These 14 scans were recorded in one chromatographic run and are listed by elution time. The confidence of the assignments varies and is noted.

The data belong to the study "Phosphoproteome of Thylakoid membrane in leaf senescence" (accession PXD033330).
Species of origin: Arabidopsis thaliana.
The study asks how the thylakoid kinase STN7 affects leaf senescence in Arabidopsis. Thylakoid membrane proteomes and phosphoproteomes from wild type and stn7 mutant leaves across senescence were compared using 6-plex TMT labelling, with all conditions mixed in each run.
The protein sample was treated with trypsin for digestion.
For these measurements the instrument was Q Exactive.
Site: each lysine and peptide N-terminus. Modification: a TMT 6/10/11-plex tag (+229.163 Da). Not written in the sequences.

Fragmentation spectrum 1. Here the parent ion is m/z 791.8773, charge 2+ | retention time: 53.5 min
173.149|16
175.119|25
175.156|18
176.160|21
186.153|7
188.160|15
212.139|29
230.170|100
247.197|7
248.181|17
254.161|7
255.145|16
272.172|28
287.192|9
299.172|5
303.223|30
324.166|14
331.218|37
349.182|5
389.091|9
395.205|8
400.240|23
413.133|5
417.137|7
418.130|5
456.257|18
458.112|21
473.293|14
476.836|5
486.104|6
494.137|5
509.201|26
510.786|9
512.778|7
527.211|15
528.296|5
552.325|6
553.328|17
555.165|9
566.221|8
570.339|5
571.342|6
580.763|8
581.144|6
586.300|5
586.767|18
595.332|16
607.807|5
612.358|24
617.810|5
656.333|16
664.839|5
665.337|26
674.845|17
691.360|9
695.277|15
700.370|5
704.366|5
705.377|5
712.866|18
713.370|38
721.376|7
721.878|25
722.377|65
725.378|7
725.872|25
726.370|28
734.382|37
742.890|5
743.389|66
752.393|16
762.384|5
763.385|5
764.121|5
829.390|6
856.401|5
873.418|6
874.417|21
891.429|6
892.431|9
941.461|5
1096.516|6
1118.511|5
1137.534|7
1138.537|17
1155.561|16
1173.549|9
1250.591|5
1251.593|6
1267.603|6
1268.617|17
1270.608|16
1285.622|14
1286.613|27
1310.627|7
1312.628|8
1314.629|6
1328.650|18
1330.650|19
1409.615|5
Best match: TSQS[+79.9663]EEPSRPR
Conf.: tentative, 45%
Could also be: TS[+79.9663]QSEEPSRPR (speculative, 25%); TSQSEEPS[+79.9663]RPR (speculative, 15%)
Too few site-determining ions to place the modification firmly.
Explained peaks for the leading candidate:
y1	175.12
y2	272.17
y5	612.36
b1	331.22
y2-H2O	254.16
y2-NH3	255.15
y5-NH3	595.33
b2-H2O	400.24
b3-H2O	528.30
b6-H3PO4	873.42
a1	303.22
prec-H3PO4++	742.89
intact tag	230.17

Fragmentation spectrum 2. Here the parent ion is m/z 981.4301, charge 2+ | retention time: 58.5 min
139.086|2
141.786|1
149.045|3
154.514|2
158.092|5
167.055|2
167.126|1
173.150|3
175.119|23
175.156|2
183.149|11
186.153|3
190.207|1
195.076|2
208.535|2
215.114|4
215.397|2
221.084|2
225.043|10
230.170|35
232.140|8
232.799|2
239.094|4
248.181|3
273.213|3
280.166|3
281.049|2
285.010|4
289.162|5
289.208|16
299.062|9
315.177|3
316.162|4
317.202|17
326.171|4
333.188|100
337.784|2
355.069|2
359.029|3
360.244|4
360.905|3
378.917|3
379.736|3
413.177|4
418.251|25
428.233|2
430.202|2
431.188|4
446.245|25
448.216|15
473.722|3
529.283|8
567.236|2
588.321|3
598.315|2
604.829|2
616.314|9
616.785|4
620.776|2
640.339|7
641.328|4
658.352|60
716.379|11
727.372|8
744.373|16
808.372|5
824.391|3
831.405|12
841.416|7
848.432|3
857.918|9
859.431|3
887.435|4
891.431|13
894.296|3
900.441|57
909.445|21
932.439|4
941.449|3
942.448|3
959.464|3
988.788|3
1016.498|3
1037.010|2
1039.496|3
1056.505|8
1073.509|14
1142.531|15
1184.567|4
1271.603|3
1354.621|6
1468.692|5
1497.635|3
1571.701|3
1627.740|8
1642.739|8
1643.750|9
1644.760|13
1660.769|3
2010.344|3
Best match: SEM[+15.9949]SQSQNS[+79.9663]PIDTGR
Conf.: good, 95%
Elemental formula: C71[13C]4H126N22[15N]O34PS
Explained intensity: 58%
Order taken from the database: M3-Q5, S6-N8, P10-I11
Explained peaks:
y1	175.12
y2	232.14
y3	333.19
y4	448.22
y6	658.35
y7++	413.18
b1	317.20
b2	446.25
b5	808.37
y1-NH3	158.09
y2-NH3	215.11
y3-H2O	315.18
y3-NH3	316.16
y4-H2O	430.20
y4-NH3	431.19
y6-H2O	640.34
y6-NH3	641.33
y7-H3PO4	727.37
y8-H3PO4	841.42
y10-H3PO4	1056.51
y11-H3PO4	1184.57
y12-H3PO4	1271.60
b2-H2O	428.23
b3-CH4SO	529.28
b4-CH4SO	616.31
b5-CH4SO	744.37
b6-CH4SO	831.41
b7-CH4SO	959.46
b8-CH4SO	1073.51
a1	289.21
a2	418.25
prec-H3PO4++	932.44
internal-PID	326.17
intact tag	230.17

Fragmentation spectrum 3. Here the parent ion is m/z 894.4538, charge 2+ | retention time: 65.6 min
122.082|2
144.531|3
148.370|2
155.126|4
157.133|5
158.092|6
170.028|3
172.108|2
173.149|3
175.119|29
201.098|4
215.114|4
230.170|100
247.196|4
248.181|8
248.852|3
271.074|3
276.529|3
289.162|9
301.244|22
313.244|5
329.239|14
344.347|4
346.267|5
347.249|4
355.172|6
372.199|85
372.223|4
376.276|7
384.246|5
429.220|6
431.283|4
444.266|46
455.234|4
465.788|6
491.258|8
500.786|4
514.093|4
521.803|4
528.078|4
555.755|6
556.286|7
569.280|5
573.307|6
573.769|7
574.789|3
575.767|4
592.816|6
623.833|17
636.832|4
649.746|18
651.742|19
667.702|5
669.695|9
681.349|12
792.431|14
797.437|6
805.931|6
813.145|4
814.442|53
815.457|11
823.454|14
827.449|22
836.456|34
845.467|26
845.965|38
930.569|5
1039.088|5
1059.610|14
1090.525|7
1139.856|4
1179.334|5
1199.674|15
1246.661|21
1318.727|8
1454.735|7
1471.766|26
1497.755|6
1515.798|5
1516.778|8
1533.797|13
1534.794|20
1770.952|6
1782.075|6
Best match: VDEKEGT[+79.9663]TTGGR
Conf.: tentative, 50%
Could also be: VDEKEGTTT[+79.9663]GGR (tentative, 45%)
Too few site-determining ions to place the modification firmly.
Explained peaks for the leading candidate:
y1	175.12
y3	289.16
y5	491.26
b1	329.24
b2	444.27
b3	573.31
b4	930.57
b5	1059.61
y1-NH3	158.09
y2-NH3	215.11
y4-H2O	372.20
y10-H3PO4	1246.66
y10-H3PO4++	623.83
y11-H3PO4++	681.35
b7-H3PO4	1199.67
b11-H3PO4	1515.80
a1	301.24
prec-H3PO4++	845.47
intact tag	230.17
prec-H3PO4++ iso1	845.97

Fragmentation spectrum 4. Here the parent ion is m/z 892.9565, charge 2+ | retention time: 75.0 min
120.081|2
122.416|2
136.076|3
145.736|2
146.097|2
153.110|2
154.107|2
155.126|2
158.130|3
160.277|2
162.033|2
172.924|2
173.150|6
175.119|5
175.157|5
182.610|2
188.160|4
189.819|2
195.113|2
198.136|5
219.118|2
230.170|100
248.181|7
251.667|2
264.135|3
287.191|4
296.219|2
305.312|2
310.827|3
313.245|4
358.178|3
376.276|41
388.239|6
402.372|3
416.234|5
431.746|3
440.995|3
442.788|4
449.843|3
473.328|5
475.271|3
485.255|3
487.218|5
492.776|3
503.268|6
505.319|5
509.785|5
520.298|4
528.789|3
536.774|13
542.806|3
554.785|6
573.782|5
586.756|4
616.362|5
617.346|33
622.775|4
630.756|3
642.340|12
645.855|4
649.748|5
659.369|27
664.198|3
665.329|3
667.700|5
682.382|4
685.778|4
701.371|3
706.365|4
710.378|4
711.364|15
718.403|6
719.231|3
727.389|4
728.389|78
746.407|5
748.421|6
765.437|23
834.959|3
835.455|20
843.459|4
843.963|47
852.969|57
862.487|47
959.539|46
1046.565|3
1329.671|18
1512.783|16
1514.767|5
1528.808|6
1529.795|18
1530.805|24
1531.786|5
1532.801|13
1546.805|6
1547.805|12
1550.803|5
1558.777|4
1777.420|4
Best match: GESRS[+79.9663]PPPYEK
Conf.: firm, 99%
Elemental formula: C70[13C]8H124N17[15N]2O26P
Explained intensity: 48%
Order taken from the database: P8-Y9
Explained peaks:
y1	376.28
y2	505.32
y4	765.44
y5	862.49
y5++	431.75
y6	959.54
b1	287.19
b2	416.23
b3	503.27
b4	659.37
b3-H2O	485.26
b4-NH3	642.34
b5-H3PO4	728.39
a2	388.24
a3	475.27
prec-H3PO4++	843.96
internal-PPY	358.18
internal-PPYE	487.22
imm(Y)	136.08
intact tag	230.17

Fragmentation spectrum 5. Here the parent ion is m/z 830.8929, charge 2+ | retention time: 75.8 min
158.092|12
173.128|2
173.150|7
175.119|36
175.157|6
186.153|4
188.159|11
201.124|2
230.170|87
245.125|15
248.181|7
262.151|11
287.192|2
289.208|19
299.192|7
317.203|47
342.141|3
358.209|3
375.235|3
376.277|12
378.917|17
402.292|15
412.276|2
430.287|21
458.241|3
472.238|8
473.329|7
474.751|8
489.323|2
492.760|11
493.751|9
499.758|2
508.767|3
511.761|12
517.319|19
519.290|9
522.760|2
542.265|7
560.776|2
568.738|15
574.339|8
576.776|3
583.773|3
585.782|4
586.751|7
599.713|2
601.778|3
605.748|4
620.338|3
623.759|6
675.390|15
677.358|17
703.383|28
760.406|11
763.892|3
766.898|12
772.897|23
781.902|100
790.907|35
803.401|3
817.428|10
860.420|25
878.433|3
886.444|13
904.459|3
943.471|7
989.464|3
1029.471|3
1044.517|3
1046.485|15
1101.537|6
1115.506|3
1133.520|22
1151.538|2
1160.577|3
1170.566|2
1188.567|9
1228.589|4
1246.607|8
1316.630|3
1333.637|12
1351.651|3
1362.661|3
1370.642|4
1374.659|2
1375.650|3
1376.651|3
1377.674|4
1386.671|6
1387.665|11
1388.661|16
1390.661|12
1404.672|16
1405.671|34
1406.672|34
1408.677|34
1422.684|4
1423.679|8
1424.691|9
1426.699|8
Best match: SLSGEGGS[+79.9663]GTGSLSR
Conf.: firm, 99%
Elemental formula: C60[13C]4H111N19[15N]O29P
Explained intensity: 54%
Order taken from the database: G11-S12
Explained peaks:
y1	175.12
y2	262.15
y3	375.24
y5	519.29
y6	620.34
y7	677.36
b1	317.20
b2	430.29
b3	517.32
b4	574.34
b5	703.38
b6	760.41
b7	817.43
y1-NH3	158.09
y2-NH3	245.13
y3-NH3	358.21
y9-H3PO4	803.40
y10-H3PO4	860.42
y11-H3PO4	989.46
y12-H3PO4	1046.49
y13-H3PO4	1133.52
y14-H3PO4	1246.61
b2-H2O	412.28
b8-H3PO4	886.44
b9-H3PO4	943.47
b10-H3PO4	1044.52
b11-H3PO4	1101.54
b12-H3PO4	1188.57
a1	289.21
a2	402.29
a3	489.32
a5	675.39
prec-H3PO4++	781.90
internal-LS-CO	173.13
internal-LS	201.12
intact tag	230.17

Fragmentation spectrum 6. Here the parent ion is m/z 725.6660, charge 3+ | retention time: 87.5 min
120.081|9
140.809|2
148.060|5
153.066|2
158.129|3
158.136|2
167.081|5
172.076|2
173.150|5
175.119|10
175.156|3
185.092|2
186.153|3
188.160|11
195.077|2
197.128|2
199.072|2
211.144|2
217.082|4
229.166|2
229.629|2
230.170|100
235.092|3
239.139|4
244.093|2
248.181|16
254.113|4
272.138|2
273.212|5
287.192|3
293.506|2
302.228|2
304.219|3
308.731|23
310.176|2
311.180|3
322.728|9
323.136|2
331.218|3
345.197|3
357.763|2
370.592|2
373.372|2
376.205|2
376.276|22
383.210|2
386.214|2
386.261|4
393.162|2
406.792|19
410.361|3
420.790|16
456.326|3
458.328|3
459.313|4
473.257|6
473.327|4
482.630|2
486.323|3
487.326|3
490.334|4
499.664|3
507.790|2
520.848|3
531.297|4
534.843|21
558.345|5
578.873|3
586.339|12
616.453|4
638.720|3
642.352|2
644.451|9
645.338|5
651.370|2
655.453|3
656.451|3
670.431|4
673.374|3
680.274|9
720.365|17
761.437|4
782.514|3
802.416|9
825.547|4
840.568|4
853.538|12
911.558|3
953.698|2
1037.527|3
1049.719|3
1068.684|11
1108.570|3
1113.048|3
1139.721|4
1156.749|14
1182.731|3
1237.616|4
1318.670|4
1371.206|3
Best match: DQLSESM[+15.9949]SFSS[+79.9663]QM[+15.9949]K
Conf.: speculative, 35%
Could also be: DQLSESM[+15.9949]SFS[+79.9663]SQM[+15.9949]K (speculative, 25%); DQLSESM[+15.9949]S[+79.9663]FSSQM[+15.9949]K (speculative, 15%); DQLSES[+79.9663]M[+15.9949]SFSSQM[+15.9949]K (speculative, 10%)
Too few site-determining ions to place the modification firmly.
Explained peaks for the leading candidate:
y1	376.28
y3	651.37
b1	345.20
b2	473.26
b3	586.34
b4	673.37
b5	802.42
y2-CH4SO	459.31
a3	558.35
imm(F)	120.08
intact tag	230.17
Further peaks fit a co-eluting peptide: GKPVVEAKPSSSSSE [z=3] - y1 148.06, y2 235.09, b2 644.45, y7 680.27, b4 840.57, y8 1037.53, b6 1068.68, y9 1108.57, b7 1139.72, y10 1237.62

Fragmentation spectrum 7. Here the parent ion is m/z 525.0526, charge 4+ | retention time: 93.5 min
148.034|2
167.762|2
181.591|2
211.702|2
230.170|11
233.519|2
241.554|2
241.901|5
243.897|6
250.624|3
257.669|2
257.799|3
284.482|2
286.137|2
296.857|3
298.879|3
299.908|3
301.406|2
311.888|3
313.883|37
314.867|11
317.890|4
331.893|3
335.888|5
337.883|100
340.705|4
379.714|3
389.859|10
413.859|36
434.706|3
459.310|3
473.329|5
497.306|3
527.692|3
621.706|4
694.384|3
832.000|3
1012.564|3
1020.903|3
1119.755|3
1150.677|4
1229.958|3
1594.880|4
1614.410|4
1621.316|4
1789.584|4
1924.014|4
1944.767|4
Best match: QRPS[+79.9663]SPFASKPK
Conf.: fair, 65%
Could also be: QRPSS[+79.9663]PFASKPK (speculative, 25%)
Too few site-determining ions to place the modification firmly.
Explained peaks for the leading candidate:
y2	473.33
y4++	459.31
b2++	257.67
b2-NH3	497.31
b4-H3PO4++	340.71
intact tag	230.17

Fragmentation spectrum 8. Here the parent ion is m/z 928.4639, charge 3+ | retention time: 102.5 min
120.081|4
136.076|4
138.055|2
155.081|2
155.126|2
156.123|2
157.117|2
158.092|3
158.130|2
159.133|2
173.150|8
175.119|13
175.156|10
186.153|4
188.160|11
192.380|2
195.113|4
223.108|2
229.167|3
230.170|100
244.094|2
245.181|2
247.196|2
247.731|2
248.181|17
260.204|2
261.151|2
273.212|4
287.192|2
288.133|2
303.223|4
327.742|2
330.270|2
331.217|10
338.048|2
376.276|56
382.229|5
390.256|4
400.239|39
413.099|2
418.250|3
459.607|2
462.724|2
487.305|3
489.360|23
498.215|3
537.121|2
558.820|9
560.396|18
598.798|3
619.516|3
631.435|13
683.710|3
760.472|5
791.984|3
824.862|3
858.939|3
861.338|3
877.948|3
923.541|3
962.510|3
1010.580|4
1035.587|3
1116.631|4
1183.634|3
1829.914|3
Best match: TSPEKDEM[+15.9949]AT[+79.9663]ESYEAAIK
Conf.: fair, 80%
Could also be: TSPEKDEM[+15.9949]ATES[+79.9663]YEAAIK (speculative, 15%)
Too few site-determining ions to place the modification firmly.
Explained peaks for the leading candidate:
y1	376.28
y2	489.36
y2++	245.18
y3	560.40
y4	631.44
y5	760.47
y6	923.54
y7	1010.58
b1	331.22
b2	418.25
b6	1116.63
b6++	558.82
b2-H2O	400.24
a1	303.22
a2	390.26
a3	487.31
imm(Y)	136.08
intact tag	230.17

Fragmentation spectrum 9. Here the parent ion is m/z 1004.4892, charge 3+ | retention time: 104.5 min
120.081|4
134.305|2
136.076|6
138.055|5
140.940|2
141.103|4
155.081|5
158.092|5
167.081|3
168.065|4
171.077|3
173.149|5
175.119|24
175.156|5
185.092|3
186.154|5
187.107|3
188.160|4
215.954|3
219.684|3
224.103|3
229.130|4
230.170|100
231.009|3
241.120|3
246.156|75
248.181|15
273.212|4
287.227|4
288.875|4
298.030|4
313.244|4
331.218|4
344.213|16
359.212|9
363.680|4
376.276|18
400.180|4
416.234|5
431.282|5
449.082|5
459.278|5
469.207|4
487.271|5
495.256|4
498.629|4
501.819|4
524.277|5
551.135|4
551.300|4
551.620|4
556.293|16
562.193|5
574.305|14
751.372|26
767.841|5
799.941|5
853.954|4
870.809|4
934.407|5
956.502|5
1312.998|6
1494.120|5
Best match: EGASPSRPASALGASS[+79.9663]PGISGNGYGLDAR
Conf.: speculative, 30%
Could also be: EGASPSRPASALGASSPGIS[+79.9663]GNGYGLDAR (speculative, 30%); EGASPSRPASALGAS[+79.9663]SPGISGNGYGLDAR (speculative, 10%); EGASPS[+79.9663]RPASALGASSPGISGNGYGLDAR (speculative, 10%)
Too few site-determining ions to place the modification firmly.
Explained peaks for the leading candidate:
y1	175.12
y2	246.16
y7	751.37
b1	359.21
b2	416.23
b3	487.27
b4	574.31
y1-NH3	158.09
y2-NH3	229.13
b4-H2O	556.29
a1	331.22
a3	459.28
imm(Y)	136.08
intact tag	230.17

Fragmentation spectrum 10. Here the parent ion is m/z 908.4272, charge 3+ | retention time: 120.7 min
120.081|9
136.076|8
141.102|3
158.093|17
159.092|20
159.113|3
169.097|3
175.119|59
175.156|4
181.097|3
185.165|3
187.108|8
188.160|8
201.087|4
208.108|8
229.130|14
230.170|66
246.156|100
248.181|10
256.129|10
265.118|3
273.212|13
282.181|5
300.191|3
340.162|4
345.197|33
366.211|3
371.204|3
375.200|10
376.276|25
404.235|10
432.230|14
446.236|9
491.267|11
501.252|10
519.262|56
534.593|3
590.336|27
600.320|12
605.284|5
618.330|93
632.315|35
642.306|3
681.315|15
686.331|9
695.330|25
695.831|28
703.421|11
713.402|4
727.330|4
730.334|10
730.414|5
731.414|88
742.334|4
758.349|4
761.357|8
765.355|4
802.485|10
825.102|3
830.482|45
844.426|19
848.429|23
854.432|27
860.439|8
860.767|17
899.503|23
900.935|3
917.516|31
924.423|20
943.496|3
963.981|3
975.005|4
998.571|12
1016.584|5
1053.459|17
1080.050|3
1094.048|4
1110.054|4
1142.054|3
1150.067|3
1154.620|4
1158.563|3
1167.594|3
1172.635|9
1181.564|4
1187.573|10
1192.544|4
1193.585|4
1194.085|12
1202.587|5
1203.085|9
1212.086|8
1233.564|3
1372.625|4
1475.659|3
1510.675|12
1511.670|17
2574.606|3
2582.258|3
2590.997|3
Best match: DSSVLVSVSS[+79.9663]PM[+15.9949]REYEWAEAR
Conf.: fair, 80%
Could also be: DSSVLVSVS[+79.9663]SPM[+15.9949]REYEWAEAR (speculative, 20%)
Too few site-determining ions to place the modification firmly.
Explained peaks for the leading candidate:
y1	175.12
y2	246.16
y3	375.20
y4	446.24
y5	632.32
y6	761.36
y7	924.42
y8	1053.46
y9++	605.28
y11++	727.33
b1	345.20
b2	432.23
b3	519.26
b4	618.33
b5	731.41
b6	830.48
b7	917.52
b8	1016.58
y1-NH3	158.09
y2-NH3	229.13
y9-NH3	1192.54
y11-CH4SO++	695.33
b3-H2O	501.25
b4-H2O	600.32
b5-H2O	713.40
b7-H2O	899.50
b8-H2O	998.57
b10-H3PO4	1172.64
a2	404.24
a3	491.27
a4	590.34
a5	703.42
a6	802.49
internal-SV-CO	159.11
internal-SV-H2O	169.10
internal-SV	187.11
internal-AE	201.09
internal-SVL-H2O	282.18
internal-SVL	300.19
imm(Y)	136.08
imm(W)	159.09
intact tag	230.17
y11-CH4SO++ iso1	695.83

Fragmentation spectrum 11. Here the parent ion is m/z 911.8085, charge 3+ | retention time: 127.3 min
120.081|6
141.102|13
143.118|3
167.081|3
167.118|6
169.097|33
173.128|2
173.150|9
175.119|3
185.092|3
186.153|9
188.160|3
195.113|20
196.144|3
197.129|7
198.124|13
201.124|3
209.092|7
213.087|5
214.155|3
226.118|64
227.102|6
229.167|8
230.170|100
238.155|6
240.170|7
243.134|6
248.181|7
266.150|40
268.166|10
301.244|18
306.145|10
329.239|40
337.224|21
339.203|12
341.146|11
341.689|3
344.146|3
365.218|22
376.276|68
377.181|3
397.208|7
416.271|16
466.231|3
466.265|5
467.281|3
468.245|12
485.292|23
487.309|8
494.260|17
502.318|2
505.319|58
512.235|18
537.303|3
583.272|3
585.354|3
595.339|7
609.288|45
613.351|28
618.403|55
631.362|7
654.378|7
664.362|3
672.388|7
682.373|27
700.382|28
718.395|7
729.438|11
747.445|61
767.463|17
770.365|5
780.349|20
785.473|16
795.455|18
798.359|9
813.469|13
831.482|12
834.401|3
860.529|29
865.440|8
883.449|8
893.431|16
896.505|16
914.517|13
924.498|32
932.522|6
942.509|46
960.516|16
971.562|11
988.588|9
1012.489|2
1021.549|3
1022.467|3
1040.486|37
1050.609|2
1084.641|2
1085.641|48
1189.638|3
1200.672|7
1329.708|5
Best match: VSS[+79.9663]QSIEPPAVEDPQIELEK
Conf.: good, 90%
Could also be: VSSQS[+79.9663]IEPPAVEDPQIELEK (speculative, 10%)
Too few site-determining ions to place the modification firmly.
Elemental formula: C111[13C]8H196N25[15N]2O43P
Explained intensity: 76%
Order taken from the database: Q4-S5, I6-E7, P8-V11
Explained peaks for the leading candidate:
y1	376.28
y2	505.32
y3	618.40
y4	747.45
y5	860.53
y6	988.59
y7	1085.64
y8	1200.67
y9	1329.71
b1	329.24
b2	416.27
b3	583.27
b5	798.36
b7	1040.49
y2-H2O	487.31
y4-H2O	729.44
y4-H2O++	365.22
y6-NH3	971.56
b3-H3PO4	485.29
b4-H3PO4	613.35
b5-H3PO4	700.38
b5-H2O	780.35
b6-H3PO4	813.47
b6-H2O	893.43
b7-H3PO4	942.51
b7-H2O	1022.47
a1	301.24
a5	770.37
a7	1012.49
internal-PA-CO	141.10
internal-PP-CO	167.12
internal-PA	169.10
internal-SI-CO	173.13
internal-DP-CO	185.09
internal-PP	195.11
internal-PQ-CO	198.12
internal-SI	201.12
internal-EP-H2O	209.09
internal-DP	213.09
internal-PQ	226.12
internal-EP	227.10
internal-IE	243.13
internal-PPA	266.15
internal-PAV	268.17
internal-PQI	339.20
internal-DPQ	341.15
internal-VED	344.15
internal-PAVE	397.21
internal-PQIE	468.25
internal-PPAVE	494.26
internal-PAVED	512.24
internal-PPAVED	609.29
intact tag	230.17

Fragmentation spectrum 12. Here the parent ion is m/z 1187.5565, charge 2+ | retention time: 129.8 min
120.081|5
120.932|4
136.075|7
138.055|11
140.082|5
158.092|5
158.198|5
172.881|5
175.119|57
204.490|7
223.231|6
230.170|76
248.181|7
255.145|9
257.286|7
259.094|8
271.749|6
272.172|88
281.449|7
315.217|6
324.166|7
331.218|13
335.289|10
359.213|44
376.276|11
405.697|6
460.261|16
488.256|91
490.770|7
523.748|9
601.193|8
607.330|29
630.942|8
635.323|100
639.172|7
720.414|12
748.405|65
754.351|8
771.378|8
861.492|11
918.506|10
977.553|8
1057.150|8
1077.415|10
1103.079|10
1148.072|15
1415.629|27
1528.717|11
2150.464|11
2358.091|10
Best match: EEFLIGSIEEESQSQS[+79.9663]PR
Conf.: fair, 75%
Could also be: EEFLIGSIEEESQS[+79.9663]QSPR (speculative, 10%); EEFLIGSIEEES[+79.9663]QSQSPR (speculative, 10%)
Too few site-determining ions to place the modification firmly.
Explained peaks for the leading candidate:
y1	175.12
y2	272.17
b1	359.21
b2	488.26
b3	635.32
b4	748.41
b5	861.49
b6	918.51
y1-NH3	158.09
y2-NH3	255.15
y7-H3PO4	771.38
y13-H3PO4	1415.63
y14-H3PO4	1528.72
a1	331.22
a2	460.26
a3	607.33
a4	720.41
internal-EE	259.09
imm(F)	120.08
intact tag	230.17

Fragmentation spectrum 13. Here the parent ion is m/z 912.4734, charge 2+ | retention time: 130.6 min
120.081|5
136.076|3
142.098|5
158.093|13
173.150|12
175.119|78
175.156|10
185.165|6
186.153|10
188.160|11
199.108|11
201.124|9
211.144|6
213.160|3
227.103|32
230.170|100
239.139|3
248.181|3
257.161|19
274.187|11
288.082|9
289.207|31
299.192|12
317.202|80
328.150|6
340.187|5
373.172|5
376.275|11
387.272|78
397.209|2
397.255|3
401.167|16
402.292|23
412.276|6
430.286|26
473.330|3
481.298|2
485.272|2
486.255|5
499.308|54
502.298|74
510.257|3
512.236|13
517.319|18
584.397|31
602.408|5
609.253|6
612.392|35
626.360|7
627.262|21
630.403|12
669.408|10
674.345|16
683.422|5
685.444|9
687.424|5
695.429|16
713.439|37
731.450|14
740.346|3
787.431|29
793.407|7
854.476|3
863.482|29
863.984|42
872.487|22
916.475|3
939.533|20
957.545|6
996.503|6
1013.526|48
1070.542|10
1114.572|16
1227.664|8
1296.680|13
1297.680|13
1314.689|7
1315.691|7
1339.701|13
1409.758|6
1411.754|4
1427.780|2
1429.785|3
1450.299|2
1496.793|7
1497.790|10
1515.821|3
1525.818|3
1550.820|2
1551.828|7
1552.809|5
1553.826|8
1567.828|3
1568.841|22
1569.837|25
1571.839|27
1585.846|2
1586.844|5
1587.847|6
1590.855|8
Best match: SIS[+79.9663]ITPEIGDDIVR
Conf.: tentative, 60%
Could also be: SISIT[+79.9663]PEIGDDIVR (speculative, 35%)
Too few site-determining ions to place the modification firmly.
Explained peaks for the leading candidate:
y1	175.12
y2	274.19
y3	387.27
y4	502.30
y6	674.35
y7	787.43
y8	916.48
y9	1013.53
y10	1114.57
y11	1227.66
b1	317.20
b2	430.29
y1-NH3	158.09
y2-NH3	257.16
y4-NH3	485.27
y9-NH3	996.50
y12-H3PO4	1296.68
y13-H3PO4	1409.76
b2-H2O	412.28
b3-H3PO4	499.31
b4-H3PO4	612.39
b5-H3PO4	713.44
b5-H2O	793.41
b7-H3PO4	939.53
b11-H3PO4	1339.70
a1	289.21
a2	402.29
prec-H3PO4++	863.48
internal-IV-CO	185.17
internal-TP	199.11
internal-IV	213.16
internal-PE	227.10
internal-GDD	288.08
internal-TPE	328.15
internal-PEI	340.19
internal-PEIG	397.21
internal-IGDD	401.17
internal-PEIGD	512.24
internal-PEIGDD	627.26
intact tag	230.17
prec-H3PO4++ iso1	863.98
y12-H3PO4 iso1	1297.68

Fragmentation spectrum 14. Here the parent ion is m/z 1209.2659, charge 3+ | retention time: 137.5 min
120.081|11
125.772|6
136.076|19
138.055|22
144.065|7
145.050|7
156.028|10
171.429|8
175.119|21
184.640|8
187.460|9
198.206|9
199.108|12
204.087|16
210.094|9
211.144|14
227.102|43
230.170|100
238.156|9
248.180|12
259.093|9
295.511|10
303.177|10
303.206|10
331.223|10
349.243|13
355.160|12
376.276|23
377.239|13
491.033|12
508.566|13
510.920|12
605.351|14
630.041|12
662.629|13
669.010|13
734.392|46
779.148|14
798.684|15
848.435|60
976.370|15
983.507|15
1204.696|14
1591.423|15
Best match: FVEENYPLPEQPEPLSEDDS[+79.9663]VKELQR
Conf.: speculative, 30%
Could also be: FVEENY[+79.9663]PLPEQPEPLSEDDSVKELQR (speculative, 15%); FVEENYPLPEQPEPLS[+79.9663]EDDSVKELQR (speculative, 15%)
Too few site-determining ions to place the modification firmly.
Explained peaks for the leading candidate:
y1	175.12
y2	303.18
b1	377.24
b3	605.35
b4	734.39
b5	848.44
a1	349.24
internal-PEQ	355.16
imm(F)	120.08
imm(Y)	136.08
intact tag	230.17